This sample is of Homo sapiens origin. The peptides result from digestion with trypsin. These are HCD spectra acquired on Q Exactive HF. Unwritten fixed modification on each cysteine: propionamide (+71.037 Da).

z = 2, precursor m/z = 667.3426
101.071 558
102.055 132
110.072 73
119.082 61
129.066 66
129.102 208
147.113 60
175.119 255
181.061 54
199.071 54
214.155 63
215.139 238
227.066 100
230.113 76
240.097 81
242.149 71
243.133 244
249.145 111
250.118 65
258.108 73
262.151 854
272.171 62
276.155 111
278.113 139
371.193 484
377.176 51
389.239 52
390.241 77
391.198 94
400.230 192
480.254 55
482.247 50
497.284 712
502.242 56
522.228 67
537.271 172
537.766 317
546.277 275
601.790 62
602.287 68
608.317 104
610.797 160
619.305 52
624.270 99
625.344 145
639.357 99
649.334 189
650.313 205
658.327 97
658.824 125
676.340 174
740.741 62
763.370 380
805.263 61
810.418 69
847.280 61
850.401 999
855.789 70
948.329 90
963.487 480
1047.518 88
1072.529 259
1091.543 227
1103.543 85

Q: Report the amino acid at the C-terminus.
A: Arginine, symbol R.

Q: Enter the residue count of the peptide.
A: A total of 12 residues.

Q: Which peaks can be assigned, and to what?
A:
  175.119 y1
  262.151 y2
  377.176 y3
  676.340 y6
  763.370 y7
  850.401 y8
  963.487 y9
  482.247 y9^2+
  1091.543 y10
  546.277 y10^2+
  610.797 y11^2+
  243.133 b2
  371.193 b3
  1072.529 b10
  602.287 y5-NH3
  537.271 y10-H2O^2+
  537.766 y10-NH3^2+
  601.790 y11-H2O^2+
  215.139 a2
  658.824 prec-NH3^2+
  214.155 internal QL-CO
  230.113 internal EQ-CO
  240.097 internal EQ-H2O
  242.149 internal QL
  258.108 internal EQ
  101.071 imm. Q
  102.055 imm. E

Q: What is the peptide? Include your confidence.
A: LEQLSSGNKDSR (0.99)